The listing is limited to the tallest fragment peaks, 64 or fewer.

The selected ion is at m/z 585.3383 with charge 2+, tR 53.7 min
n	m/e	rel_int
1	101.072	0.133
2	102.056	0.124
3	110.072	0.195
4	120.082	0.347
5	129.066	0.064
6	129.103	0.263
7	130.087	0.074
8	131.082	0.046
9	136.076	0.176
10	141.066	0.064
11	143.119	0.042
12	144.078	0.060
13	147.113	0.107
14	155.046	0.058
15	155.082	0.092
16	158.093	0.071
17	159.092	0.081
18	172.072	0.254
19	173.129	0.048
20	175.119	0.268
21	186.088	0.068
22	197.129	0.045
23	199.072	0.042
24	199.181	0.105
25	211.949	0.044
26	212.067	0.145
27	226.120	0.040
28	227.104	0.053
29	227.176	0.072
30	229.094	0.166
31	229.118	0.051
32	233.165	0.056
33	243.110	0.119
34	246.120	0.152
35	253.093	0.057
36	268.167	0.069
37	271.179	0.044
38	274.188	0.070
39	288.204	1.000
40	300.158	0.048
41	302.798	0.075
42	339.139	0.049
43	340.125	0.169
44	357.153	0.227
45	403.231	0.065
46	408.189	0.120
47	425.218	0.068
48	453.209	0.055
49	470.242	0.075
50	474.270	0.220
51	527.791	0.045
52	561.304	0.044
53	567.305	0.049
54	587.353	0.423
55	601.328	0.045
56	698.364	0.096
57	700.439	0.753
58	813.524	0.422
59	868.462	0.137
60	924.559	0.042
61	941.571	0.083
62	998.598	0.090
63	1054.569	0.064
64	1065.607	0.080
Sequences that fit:
1) NGGQILIADLR [99%]
Mods: none
Formula: C50H88N16O16
Precursor mass error: +4.8 ppm
Share of listed intensity explained: 62%
Bond coverage: 9 of 10
Neutral mass: 1168.662 Da
Residues the ladder does not order: N1-G2
Interpreted peaks: {"175.119": "y(1)", "288.204": "y(2)", "403.231": "y(3)", "474.270": "y(4)", "587.353": "y(5)", "700.439": "y(6)", "813.524": "y(7)", "998.598": "y(9)", "172.072": "b(2)", "229.094": "b(3)", "357.153": "b(4)", "470.242": "b(5)", "158.093": "y(1)-17", "271.179": "y(2)-17", "924.559": "y(8)-17", "155.046": "b(2)-17", "212.067": "b(3)-17", "339.139": "b(4)-18", "340.125": "b(4)-17", "453.209": "b(5)-17", "144.078": "a(2)", "186.088": "int GQ", "199.181": "int IL-28", "227.176": "int IL", "229.118": "int DL", "243.110": "int GGQ", "300.158": "int IAD", "101.072": "immonium Q"}

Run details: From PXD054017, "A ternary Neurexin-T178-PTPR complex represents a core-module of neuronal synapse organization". Organisms in this study: Mus musculus and Rattus norvegicus. enzyme=trypsin. Fragmentation = HCD.